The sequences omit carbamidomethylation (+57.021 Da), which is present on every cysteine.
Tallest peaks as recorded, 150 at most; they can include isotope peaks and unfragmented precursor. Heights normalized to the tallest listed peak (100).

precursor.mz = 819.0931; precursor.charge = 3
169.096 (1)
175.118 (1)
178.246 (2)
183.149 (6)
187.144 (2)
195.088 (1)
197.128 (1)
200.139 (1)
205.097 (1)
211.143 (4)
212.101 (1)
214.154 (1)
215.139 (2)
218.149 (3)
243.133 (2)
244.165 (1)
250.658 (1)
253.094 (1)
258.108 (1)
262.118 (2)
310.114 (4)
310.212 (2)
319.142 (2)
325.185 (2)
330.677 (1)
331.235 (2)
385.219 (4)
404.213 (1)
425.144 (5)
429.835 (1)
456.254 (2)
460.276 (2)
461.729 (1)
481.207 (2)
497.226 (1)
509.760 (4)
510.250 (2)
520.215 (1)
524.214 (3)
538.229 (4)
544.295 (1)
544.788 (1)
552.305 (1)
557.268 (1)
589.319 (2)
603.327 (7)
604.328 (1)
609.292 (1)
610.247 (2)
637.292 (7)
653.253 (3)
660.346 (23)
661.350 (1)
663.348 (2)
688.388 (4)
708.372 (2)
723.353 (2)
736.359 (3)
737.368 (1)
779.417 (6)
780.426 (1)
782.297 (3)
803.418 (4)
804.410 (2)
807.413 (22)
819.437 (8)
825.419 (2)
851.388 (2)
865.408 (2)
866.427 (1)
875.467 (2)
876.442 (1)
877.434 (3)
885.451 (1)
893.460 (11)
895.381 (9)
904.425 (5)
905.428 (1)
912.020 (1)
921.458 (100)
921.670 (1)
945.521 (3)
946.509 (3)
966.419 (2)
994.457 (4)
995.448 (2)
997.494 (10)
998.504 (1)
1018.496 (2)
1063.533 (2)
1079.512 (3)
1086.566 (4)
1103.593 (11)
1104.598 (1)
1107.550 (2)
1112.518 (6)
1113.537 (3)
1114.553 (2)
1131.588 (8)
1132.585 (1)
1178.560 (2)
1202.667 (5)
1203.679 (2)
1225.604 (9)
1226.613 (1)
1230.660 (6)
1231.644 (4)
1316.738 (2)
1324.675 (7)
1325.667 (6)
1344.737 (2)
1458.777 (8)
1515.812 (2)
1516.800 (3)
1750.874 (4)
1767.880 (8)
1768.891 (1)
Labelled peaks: 218.15 is y2, 331.24 is y3, 460.28 is y4, 589.32 is y5, 688.39 is y6, 803.42 is y7, 997.49 is y9, 1112.52 is y10, 1225.60 is y11, 1324.68 is y12, 385.22 is b3, 456.25 is b4, 603.33 is b5, 660.35 is b6, 330.68 is b6^2, 807.41 is b7, 404.21 is b7^2, 921.46 is b8, 1018.50 is b9, 509.76 is b9^2, 1131.59 is b10, 1230.66 is b11, 1458.78 is b13, 1515.81 is b14, 1767.88 is b16, 200.14 is y2-H2O, 461.73 is y8-H2O^2, 1516.80 is y14-H2O, 904.43 is b8-NH3, 1750.87 is b16-NH3, 779.42 is a7, 893.46 is a8, 1103.59 is a10, 1202.67 is a11, 183.15 is internal PI-CO, 195.09 is internal GH, 205.10 is internal FG, 211.14 is internal PI, 212.10 is internal NP, 215.14 is internal EL-CO, 243.13 is internal EL, 253.09 is internal HD, 262.12 is internal FN, 310.11 is internal DGH, 310.21 is internal PIV, 319.14 is internal GFN, 325.19 is internal NPI, 425.14 is internal DGHD, 481.21 is internal HDVE, 604.33 is b5 iso1, 661.35 is b6 iso1, 780.43 is a7 iso1, 905.43 is b8-NH3 iso1, 998.50 is y9 iso1, 1104.60 is a10 iso1, 1132.59 is b10 iso1, 1203.68 is a11 iso1, 1226.61 is y11 iso1, 1768.89 is b16 iso1
Proposed sequence: RLDAFGFNPIVIDGHDVEELAK
Estimated probability: 99%
Not ruled out: none
Mods: none; Formula: C111H171N29O34; Monoisotopic mass: 2454.2543 Da; Mass error: +1.3 ppm; Intensity explained: 72%; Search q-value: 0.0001; Order not shown by the fragments: R1-D3, A21-K22

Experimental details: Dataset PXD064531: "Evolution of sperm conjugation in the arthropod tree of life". Experimental condition: organism: Cuerna striata; material: spermatostyles (pooled from several males); extract: SDS-PAGE gel slice, in-gel tryptic digest; fraction: gel slice 3. Proteins were digested with trypsin. These spectra were measured on Orbitrap Fusion Lumos.